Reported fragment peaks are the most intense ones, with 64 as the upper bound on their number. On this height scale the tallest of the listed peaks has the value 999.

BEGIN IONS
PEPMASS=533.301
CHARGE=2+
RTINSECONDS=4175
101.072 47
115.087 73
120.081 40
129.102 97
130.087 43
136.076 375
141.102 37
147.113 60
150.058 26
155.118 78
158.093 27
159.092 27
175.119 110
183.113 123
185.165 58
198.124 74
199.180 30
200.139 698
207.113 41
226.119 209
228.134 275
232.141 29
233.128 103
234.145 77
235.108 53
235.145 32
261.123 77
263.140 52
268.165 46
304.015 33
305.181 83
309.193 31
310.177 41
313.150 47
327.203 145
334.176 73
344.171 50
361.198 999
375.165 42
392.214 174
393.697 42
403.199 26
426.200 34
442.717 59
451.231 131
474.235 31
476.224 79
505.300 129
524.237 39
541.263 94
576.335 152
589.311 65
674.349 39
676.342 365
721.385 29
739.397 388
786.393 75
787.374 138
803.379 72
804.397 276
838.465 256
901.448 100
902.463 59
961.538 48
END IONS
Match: NLVYALSASK
Assignment confidence: 99%
Alternative assignments: none
Modifications: none
Cleavages seen: 8 of 9
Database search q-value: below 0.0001
Peak annotations: 129.102: y1-H2O+, 130.087: y1-NH3+, 136.076: imm(Y), 147.113: y1+, 200.139: a2+, 207.113: int(YA-CO), 228.134: b2+, 234.145: y2+, 235.108: int(YA), 235.145: int(VY-CO), 263.140: int(VY), 305.181: y3+, 309.193: b3-H2O+, 310.177: b3-NH3+, 327.203: b3+, 334.176: int(VYA), 361.198: y7-H2O++, 392.214: y4+, 505.300: y5+, 576.335: y6+, 721.385: y7-H2O+, 739.397: y7+, 838.465: y8+, 902.463: b9-NH3+

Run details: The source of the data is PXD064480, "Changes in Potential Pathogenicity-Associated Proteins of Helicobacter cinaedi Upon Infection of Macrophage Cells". This one is from Helicobacter cinaedi CCUG 18818 = ATCC BAA-847. Sample conditions: strain: ATCC BAA-847. Proteolysis: trypsin. Measurements were performed with Q Exactive HF as the instrument.